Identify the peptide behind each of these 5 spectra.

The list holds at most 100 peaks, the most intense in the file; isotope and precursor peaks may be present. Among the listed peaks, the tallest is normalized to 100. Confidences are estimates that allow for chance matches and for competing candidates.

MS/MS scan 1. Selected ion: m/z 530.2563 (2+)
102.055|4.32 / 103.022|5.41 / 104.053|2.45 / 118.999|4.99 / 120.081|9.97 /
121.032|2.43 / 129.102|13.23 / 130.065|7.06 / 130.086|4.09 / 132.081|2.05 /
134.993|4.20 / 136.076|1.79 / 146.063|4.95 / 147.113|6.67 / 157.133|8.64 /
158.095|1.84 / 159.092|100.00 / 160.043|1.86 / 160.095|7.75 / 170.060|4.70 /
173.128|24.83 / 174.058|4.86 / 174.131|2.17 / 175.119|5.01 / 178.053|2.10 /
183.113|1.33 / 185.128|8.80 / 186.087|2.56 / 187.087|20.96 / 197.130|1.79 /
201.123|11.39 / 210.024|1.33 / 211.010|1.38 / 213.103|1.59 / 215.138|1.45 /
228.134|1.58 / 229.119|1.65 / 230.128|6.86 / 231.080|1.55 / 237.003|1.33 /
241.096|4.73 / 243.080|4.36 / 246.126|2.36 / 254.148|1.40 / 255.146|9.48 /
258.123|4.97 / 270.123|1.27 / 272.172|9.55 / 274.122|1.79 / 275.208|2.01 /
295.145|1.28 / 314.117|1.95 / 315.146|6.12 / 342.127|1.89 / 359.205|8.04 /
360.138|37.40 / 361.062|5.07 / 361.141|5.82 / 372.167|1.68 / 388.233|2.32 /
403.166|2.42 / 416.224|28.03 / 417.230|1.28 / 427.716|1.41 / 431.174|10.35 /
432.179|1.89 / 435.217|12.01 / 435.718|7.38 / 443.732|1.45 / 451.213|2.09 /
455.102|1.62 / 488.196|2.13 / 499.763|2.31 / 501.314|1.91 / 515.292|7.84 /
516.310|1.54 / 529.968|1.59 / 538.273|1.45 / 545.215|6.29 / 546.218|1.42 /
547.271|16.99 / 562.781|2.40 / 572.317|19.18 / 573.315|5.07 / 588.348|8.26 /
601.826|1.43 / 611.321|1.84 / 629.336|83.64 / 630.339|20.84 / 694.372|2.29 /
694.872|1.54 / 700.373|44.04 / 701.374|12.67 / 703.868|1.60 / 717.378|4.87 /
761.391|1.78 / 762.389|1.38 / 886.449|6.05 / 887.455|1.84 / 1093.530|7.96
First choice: [Acetyl]-MWAGGVGSPR (confident, 99%)
Fragment assignments: 104.053 imm. M; 146.063 a1; 158.095 y1-NH3; 159.092 imm. W; 160.095 imm. W isotope; 174.058 b1; 175.119 y1; 186.087 int AGG; 230.128 int WA-CO; 255.146 y2-NH3; 258.123 int WA; 272.172 y2; 315.146 int WAG; 342.127 b2-H2O; 359.205 y3; 360.138 b2; 361.141 b2 isotope; 372.167 int WAGG; 416.224 y4; 417.230 y4 isotope; 431.174 b3; 432.179 b3 isotope; 435.217 y9-NH3 2+; 435.718 y9-NH3 2+ isotope; 443.732 y9 2+; 488.196 b4; 515.292 y5; 545.215 b5; 546.218 b5 isotope; 572.317 y6; 573.315 y6 isotope; 611.321 y7-H2O; 629.336 y7; 630.339 y7 isotope; 700.373 y8; 701.374 y8 isotope; 886.449 y9; 887.455 y9 isotope

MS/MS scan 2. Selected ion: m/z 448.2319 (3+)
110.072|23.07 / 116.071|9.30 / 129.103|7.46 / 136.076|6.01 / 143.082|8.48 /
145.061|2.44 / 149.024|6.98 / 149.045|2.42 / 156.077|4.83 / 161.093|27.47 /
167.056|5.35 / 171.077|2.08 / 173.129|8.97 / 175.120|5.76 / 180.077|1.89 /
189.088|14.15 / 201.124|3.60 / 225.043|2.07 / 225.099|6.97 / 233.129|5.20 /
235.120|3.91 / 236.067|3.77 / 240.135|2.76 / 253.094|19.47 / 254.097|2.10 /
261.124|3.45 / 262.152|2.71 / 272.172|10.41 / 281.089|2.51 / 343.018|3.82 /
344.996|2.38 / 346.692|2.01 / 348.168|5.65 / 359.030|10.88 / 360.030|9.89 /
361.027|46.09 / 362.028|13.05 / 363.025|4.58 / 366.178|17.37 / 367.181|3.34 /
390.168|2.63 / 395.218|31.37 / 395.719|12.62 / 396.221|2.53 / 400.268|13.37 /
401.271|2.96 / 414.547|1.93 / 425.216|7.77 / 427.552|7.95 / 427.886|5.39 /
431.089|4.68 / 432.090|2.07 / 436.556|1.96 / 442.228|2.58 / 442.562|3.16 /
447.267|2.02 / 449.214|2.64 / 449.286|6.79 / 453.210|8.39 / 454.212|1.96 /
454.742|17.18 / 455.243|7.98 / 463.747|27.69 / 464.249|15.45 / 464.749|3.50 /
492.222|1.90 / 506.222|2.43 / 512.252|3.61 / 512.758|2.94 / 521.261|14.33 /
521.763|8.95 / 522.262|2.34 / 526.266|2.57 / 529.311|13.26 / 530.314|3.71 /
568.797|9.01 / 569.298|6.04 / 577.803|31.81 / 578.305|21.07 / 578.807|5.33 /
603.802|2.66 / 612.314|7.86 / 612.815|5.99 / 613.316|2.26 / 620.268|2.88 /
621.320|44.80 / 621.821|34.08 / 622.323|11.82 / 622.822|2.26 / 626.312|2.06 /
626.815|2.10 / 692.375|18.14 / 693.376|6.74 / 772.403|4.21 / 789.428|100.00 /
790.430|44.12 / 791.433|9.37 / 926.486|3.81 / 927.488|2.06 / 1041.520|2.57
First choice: TSLDHPYEKPR (confident, 99%)
Fragment assignments: 110.072 imm. H; 136.076 imm. Y; 161.093 a2; 171.077 b2-H2O; 173.129 int SL-CO; 175.120 y1; 189.088 b2; 201.124 int SL; 225.099 int DH-CO; 233.129 int PY-CO; 235.120 int HP; 253.094 int DH; 254.097 int DH isotope; 261.124 int PY; 272.172 y2; 346.692 y5 2+; 366.178 int LDH; 367.181 int LDH isotope; 390.168 int PYE; 395.218 y6 2+; 395.719 y6 2+ isotope; 396.221 y6 2+ 2nd isotope; 400.268 y3; 401.271 y3 isotope; 414.547 y10 3+; 442.228 p-H2O 3+; 442.562 p-H2O 3+ isotope; 453.210 int SLDH; 454.212 int SLDH isotope; 454.742 y7-H2O 2+; 455.243 y7-H2O 2+ isotope; 463.747 y7 2+; 464.249 y7 2+ isotope; 464.749 y7 2+ 2nd isotope; 512.252 y8-H2O 2+; 512.758 y8-H2O 2+ isotope; 521.261 y8 2+; 521.763 y8 2+ isotope; 522.262 y8 2+ 2nd isotope; 529.311 y4; 530.314 y4 isotope; 568.797 y9-H2O 2+; 569.298 y9-H2O 2+ isotope; 577.803 y9 2+; 578.305 y9 2+ isotope; 578.807 y9 2+ 2nd isotope; 612.314 y10-H2O 2+; 612.815 y10-H2O 2+ isotope; 613.316 y10-H2O 2+ 2nd isotope; 621.320 y10 2+; 621.821 y10 2+ isotope; 622.323 y10 2+ 2nd isotope; 622.822 y10 2+ 3rd isotope; 692.375 y5; 693.376 y5 isotope; 772.403 y6-NH3; 789.428 y6; 790.430 y6 isotope; 791.433 y6 2nd isotope; 926.486 y7; 927.488 y7 isotope; 1041.520 y8

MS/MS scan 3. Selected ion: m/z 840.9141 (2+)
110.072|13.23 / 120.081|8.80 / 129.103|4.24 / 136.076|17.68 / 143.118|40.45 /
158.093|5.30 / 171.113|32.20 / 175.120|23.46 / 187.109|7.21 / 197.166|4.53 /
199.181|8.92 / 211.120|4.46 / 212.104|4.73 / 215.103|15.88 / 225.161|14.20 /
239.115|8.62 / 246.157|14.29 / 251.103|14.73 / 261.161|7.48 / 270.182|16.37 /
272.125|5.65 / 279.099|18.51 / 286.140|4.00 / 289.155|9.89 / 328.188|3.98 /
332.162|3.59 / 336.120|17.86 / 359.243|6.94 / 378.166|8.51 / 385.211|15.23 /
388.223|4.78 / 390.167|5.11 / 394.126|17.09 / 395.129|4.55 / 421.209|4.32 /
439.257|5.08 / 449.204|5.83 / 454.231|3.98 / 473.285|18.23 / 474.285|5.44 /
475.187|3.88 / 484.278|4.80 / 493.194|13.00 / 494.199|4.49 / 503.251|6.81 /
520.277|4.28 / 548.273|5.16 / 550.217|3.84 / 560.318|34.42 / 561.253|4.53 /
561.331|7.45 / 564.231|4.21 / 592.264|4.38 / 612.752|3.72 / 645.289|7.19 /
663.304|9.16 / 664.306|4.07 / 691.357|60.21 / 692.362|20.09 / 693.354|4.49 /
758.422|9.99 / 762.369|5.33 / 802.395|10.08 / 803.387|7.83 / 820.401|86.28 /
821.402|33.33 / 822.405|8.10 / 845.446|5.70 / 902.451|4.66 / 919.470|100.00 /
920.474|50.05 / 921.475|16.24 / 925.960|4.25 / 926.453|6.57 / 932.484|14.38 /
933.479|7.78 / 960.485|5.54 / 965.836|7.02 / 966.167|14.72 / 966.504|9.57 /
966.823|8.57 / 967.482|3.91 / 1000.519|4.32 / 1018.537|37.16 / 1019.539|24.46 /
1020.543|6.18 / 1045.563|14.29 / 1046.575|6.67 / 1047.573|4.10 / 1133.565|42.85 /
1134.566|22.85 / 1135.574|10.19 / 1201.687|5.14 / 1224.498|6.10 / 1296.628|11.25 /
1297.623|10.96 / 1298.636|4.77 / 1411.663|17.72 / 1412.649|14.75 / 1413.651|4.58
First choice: GLVDYDVVEMSNLAR (confident, 99%)
Fragment assignments: 136.076 imm. Y; 143.118 a2; 158.093 y1-NH3; 171.113 b2; 175.120 y1; 187.109 int VD-CO; 215.103 int VD; 246.157 y2; 251.103 int DY-CO; 270.182 b3; 279.099 int DY; 328.188 int LVD; 359.243 y3; 378.166 int VDY; 385.211 b4; 394.126 int DYD; 395.129 int DYD isotope; 473.285 y4; 474.285 y4 isotope; 493.194 int VDYD; 494.199 int VDYD isotope; 520.277 a5; 548.273 b5; 560.318 y5; 645.289 b6-H2O; 663.304 b6; 664.306 b6 isotope; 691.357 y6; 692.362 y6 isotope; 762.369 b7; 802.395 y7-H2O; 820.401 y7; 821.402 y7 isotope; 822.405 y7 2nd isotope; 902.451 y8-NH3; 919.470 y8; 920.474 y8 isotope; 921.475 y8 2nd isotope; 1000.519 y9-H2O; 1018.537 y9; 1019.539 y9 isotope; 1020.543 y9 2nd isotope; 1133.565 y10; 1134.566 y10 isotope; 1135.574 y10 2nd isotope; 1296.628 y11; 1297.623 y11 isotope; 1298.636 y11 2nd isotope; 1411.663 y12

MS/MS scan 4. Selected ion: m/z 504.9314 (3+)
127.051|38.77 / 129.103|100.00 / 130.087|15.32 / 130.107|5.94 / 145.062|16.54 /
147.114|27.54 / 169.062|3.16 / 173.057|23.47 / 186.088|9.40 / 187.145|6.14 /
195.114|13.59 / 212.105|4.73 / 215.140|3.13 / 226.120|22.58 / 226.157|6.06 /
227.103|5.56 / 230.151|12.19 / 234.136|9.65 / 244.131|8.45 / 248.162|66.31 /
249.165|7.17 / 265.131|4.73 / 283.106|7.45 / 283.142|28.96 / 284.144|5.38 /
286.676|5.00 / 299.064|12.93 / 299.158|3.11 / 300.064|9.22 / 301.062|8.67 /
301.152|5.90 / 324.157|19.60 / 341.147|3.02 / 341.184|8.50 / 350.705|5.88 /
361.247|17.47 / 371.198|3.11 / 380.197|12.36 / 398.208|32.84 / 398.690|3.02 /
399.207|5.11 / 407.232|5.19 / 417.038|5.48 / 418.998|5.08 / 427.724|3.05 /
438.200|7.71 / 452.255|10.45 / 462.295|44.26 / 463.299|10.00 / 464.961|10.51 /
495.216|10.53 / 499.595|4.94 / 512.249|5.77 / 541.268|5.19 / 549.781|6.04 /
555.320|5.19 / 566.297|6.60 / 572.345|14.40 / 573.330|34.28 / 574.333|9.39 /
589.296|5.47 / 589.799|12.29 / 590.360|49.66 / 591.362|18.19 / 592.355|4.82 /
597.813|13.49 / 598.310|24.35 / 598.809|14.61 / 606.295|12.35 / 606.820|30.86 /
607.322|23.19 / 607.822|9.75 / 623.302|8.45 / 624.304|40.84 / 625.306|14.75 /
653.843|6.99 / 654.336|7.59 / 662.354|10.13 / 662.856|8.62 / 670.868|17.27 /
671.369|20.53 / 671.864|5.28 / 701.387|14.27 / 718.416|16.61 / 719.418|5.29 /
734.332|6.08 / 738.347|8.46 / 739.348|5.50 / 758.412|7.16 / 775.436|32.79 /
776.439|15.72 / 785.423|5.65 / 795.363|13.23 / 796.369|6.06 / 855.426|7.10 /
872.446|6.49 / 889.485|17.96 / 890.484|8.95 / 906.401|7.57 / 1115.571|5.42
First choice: GDKPPENGQQTITK (confident, 99%)
Fragment assignments: 129.103 y1-H2O; 130.087 y1-NH3; 130.107 y1-H2O isotope; 145.062 a2; 147.114 y1; 173.057 b2; 186.088 int GQ; 187.145 int TI-CO; 195.114 int PP; 215.140 int TI; 226.157 int KP; 227.103 int PE; 230.151 y2-H2O; 244.131 int DK; 248.162 y2; 249.165 y2 isotope; 283.142 b3-H2O; 284.144 b3-H2O isotope; 286.676 y5-H2O 2+; 301.152 b3; 324.157 int PPE; 341.147 int PEN; 341.184 int DKP; 350.705 y6-H2O 2+; 361.247 y3; 380.197 b4-H2O; 398.208 b4; 399.207 b4 isotope; 438.200 int PPEN; 452.255 int KPPE; 462.295 y4; 463.299 y4 isotope; 549.781 y10-NH3 2+; 572.345 y5-H2O; 573.330 y5-NH3; 574.333 y5-NH3 isotope; 590.360 y5; 591.362 y5 isotope; 597.813 y11-H2O 2+; 598.310 y11-NH3 2+; 598.809 y11-NH3 2+ isotope; 606.295 b6-H2O; 606.820 y11 2+; 607.322 y11 2+ isotope; 607.822 y11 2+ 2nd isotope; 624.304 b6; 625.306 b6 isotope; 662.354 y12-NH3 2+; 662.856 y12-NH3 2+ isotope; 670.868 y12 2+; 671.369 y12 2+ isotope; 671.864 y12 2+ 2nd isotope; 701.387 y6-NH3; 718.416 y6; 719.418 y6 isotope; 738.347 b7; 739.348 b7 isotope; 758.412 y7-NH3; 775.436 y7; 776.439 y7 isotope; 795.363 b8; 796.369 b8 isotope; 872.446 y8-NH3; 889.485 y8; 890.484 y8 isotope; 906.401 b9-NH3; 1115.571 y10

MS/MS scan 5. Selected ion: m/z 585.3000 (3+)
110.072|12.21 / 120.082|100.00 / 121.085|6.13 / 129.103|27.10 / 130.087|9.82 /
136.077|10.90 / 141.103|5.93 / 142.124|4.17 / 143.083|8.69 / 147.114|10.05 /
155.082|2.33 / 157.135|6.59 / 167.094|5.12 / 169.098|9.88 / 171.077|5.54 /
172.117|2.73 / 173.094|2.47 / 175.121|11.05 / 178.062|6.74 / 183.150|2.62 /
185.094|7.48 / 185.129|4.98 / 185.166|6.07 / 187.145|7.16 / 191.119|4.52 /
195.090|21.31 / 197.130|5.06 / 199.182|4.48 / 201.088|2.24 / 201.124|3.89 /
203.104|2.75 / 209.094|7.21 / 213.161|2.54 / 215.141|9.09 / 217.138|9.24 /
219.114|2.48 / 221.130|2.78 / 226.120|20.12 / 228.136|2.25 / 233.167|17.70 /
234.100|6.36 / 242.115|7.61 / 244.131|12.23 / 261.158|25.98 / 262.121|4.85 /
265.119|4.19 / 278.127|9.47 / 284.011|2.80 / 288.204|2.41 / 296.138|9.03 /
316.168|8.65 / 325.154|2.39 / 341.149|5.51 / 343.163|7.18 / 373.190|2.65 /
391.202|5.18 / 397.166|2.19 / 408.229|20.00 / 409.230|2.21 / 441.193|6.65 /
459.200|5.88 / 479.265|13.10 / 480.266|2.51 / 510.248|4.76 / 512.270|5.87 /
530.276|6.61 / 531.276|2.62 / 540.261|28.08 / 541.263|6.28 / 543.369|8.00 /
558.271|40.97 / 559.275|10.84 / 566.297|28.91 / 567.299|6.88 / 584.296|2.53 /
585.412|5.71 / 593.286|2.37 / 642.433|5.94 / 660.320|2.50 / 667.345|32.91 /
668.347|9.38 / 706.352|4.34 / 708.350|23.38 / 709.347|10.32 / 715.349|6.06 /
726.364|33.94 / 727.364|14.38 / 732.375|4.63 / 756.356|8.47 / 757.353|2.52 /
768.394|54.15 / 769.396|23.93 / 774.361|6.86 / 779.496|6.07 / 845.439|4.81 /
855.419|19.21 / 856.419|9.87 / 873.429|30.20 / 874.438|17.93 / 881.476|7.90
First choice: GHTYVPAFITTSAFNK (fairly confident, 90%)
Fragment assignments: 110.072 imm. H; 120.082 imm. F; 121.085 imm. F isotope; 129.103 y1-H2O; 130.087 y1-NH3; 136.077 imm. Y; 141.103 int PA-CO; 147.114 y1; 167.094 a2; 169.098 int PA; 185.094 int TT-H2O; 187.145 int IT-CO; 191.119 int AF-CO; 195.090 b2; 197.130 int VP; 203.104 int TT; 215.141 int IT; 219.114 int AF; 244.131 y2-NH3; 261.158 y2; 262.121 int FN; 265.119 int TY; 278.127 b3-H2O; 296.138 b3; 316.168 int PAF; 391.202 y3-NH3; 408.229 y3; 409.230 y3 isotope; 441.193 b4-H2O; 459.200 b4; 479.265 y4; 480.266 y4 isotope; 530.276 a5; 531.276 a5 isotope; 540.261 b5-H2O; 541.263 b5-H2O isotope; 558.271 b5; 559.275 b5 isotope; 566.297 y5; 567.299 y5 isotope; 667.345 y6; 668.347 y6 isotope; 708.350 b7-H2O; 726.364 b7; 727.364 b7 isotope; 768.394 y7; 769.396 y7 isotope; 845.439 a8; 855.419 b8-H2O; 856.419 b8-H2O isotope; 873.429 b8; 874.438 b8 isotope; 881.476 y8

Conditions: The analysed material came from Homo sapiens. Fragmentation: HCD.